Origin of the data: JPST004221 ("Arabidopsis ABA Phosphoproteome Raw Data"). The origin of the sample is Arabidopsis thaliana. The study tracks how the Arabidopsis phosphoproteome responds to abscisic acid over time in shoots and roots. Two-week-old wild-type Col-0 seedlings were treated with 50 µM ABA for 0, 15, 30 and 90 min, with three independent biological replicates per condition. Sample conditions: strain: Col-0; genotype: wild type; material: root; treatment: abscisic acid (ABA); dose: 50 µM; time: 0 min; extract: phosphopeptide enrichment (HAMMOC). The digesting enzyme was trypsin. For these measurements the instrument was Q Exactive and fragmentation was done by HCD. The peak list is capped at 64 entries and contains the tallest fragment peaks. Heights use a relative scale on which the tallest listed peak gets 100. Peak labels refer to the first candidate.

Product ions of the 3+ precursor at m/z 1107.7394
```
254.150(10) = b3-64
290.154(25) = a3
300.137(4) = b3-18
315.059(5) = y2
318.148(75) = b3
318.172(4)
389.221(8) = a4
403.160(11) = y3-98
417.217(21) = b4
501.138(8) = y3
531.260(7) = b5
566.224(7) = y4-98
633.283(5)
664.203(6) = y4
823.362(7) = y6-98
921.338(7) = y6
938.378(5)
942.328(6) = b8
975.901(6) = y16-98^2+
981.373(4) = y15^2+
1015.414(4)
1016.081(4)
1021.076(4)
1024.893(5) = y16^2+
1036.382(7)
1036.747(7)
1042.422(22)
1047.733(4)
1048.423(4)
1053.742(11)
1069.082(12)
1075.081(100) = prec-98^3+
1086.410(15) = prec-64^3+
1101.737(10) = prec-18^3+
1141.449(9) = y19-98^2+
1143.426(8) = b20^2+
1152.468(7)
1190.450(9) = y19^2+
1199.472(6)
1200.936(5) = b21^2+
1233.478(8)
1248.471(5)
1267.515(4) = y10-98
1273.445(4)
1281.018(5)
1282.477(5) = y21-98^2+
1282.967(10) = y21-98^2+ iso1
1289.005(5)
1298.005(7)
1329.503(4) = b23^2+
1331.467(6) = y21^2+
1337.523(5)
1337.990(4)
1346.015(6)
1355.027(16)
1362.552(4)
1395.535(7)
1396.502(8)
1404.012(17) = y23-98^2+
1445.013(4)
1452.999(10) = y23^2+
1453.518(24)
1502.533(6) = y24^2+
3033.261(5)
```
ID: M[+15.9949]GLVNES[+79.9663]DSEDSSEHDKDVDDEKYWS[+79.9663]E - secure
Modified residues: oxidation on M1, phosphorylation on S7 and phosphorylation on S26
Molecular formula: C129H191N33O64P2S
Calculated monoisotopic mass: 3320.1902 Da
Error: +1.9 ppm
Intensity explained: 66%
Bonds covered: 12 of 26
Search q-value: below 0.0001